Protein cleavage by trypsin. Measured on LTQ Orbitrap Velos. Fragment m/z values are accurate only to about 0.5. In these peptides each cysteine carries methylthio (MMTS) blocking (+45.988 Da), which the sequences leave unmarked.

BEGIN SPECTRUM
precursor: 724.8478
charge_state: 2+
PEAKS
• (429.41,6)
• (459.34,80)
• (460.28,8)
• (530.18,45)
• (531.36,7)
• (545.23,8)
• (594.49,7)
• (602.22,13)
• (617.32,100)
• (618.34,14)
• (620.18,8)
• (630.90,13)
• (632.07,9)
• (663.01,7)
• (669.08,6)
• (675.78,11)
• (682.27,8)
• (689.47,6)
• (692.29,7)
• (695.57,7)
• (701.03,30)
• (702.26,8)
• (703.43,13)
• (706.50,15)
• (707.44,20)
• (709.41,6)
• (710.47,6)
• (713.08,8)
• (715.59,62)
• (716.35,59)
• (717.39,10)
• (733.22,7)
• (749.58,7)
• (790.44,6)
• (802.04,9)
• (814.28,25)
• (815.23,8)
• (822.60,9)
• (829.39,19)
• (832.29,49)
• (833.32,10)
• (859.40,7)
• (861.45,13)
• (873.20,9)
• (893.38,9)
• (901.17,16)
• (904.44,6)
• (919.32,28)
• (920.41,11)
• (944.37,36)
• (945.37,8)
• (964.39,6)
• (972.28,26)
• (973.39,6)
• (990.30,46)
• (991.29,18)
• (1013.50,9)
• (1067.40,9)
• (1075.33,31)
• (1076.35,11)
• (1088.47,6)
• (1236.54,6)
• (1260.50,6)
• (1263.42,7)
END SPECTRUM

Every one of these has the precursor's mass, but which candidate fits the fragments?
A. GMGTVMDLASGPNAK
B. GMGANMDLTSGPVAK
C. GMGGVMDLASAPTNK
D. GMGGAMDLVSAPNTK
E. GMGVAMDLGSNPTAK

D.

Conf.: 0.99
Ions assigned: y6 617.32, y4 459.34, precursor-H2O(2+) 715.59, y7 716.35, b9 832.29, b11 990.30, y5 530.18, y9 944.37, y10 1075.33, b10 919.32, b11-H2O 972.28, b9-H2O 814.28, y8 829.39, b11+i 991.29, y6+i 618.34, y12(2+) or b7-H2O 602.22, y13(2+) 630.90, y10+i 1076.35, b10+i 920.41, b9+i 833.32, y7+i 717.39, y9+i 945.37, y4+i 460.28, b9-H2O+i 815.23, b7 620.18, b8 733.22, y5+i 531.36, y13 1260.50, b11-H2O+i 973.39